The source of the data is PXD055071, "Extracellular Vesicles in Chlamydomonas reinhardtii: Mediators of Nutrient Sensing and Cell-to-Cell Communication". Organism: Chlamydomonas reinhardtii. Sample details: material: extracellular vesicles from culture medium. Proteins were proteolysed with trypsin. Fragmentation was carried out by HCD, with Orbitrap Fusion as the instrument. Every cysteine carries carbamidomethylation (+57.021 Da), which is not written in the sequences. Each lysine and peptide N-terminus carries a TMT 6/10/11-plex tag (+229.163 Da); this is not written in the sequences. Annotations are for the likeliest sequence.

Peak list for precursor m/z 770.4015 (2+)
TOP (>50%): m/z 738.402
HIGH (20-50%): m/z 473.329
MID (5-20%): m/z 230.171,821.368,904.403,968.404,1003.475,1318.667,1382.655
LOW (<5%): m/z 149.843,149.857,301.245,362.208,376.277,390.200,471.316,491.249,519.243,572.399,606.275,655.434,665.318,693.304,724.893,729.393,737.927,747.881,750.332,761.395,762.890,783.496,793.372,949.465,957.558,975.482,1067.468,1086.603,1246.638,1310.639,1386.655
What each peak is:
ion	m/z
y1 +K	376.277
y2 +P	473.329
y3 +V	572.399
b1 +C	390.200
b2 +E	519.243
b3 +S	606.275
b4 +S	693.304
b5 +G	750.332
b6 +A	821.368
b7 +M(+15.99)	968.404
b8 +V	1067.468
y4-CH4SO	655.434
y6-CH4SO	783.496
y8-CH4SO	957.558
y9-CH4SO	1086.603
b7-CH4SO	904.403
b8-CH4SO	1003.475
a1	362.208
a2	491.249
a4	665.318
a6	793.372
p-CH4SO 2+	738.402
p-H2O 2+	761.395
intact tag	230.171
Candidate: CESSGAM(+15.99)VPK
Assignment confidence: almost certain, 99%
Mass error: +3.0 ppm | Bond coverage: 9 of 9 | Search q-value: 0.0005 | Measured neutral mass: 1538.788 Da